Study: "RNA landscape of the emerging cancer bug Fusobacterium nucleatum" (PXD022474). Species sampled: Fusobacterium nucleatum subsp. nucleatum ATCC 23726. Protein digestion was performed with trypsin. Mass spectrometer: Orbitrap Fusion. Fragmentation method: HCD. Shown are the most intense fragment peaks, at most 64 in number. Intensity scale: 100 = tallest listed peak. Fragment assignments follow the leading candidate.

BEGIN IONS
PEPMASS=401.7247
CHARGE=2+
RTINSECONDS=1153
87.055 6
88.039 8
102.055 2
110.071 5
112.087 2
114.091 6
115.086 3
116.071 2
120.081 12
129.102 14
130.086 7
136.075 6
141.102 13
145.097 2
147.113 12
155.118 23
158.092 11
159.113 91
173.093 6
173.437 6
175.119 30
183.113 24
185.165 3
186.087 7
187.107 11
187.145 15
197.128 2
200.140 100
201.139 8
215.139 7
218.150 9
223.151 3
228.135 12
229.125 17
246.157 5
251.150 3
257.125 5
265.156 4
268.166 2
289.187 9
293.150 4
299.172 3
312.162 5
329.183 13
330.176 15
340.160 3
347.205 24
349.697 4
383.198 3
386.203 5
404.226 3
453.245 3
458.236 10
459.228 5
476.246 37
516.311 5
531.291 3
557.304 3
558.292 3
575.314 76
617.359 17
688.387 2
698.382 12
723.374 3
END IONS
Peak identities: 175.119 -> y1 +R, 246.157 -> y2 +A, 347.205 -> y3 +T, 476.246 -> y4 +E, 575.314 -> y5 +V, 228.135 -> b2 +NI, 158.092 -> y1-17, 330.176 -> y3-17, 458.236 -> y4-18, 558.292 -> y5-17, 87.055 -> a1, 200.140 -> a2, 145.097 -> internal-TA-28, 173.093 -> internal-TA, 102.055 -> imm. E, 112.087 -> imm. R-17
Possible identities: {"NIVETAR": 0.99}
Modifications: none
Formula: C33H59N11O12
Calculated monoisotopic mass: 801.4345 Da
Precursor error: +0.5 ppm
Intensity explained: 44%
Bonds covered: 5 of 6
Species: Fusobacterium nucleatum
Residues whose order the peaks leave open: N1-I2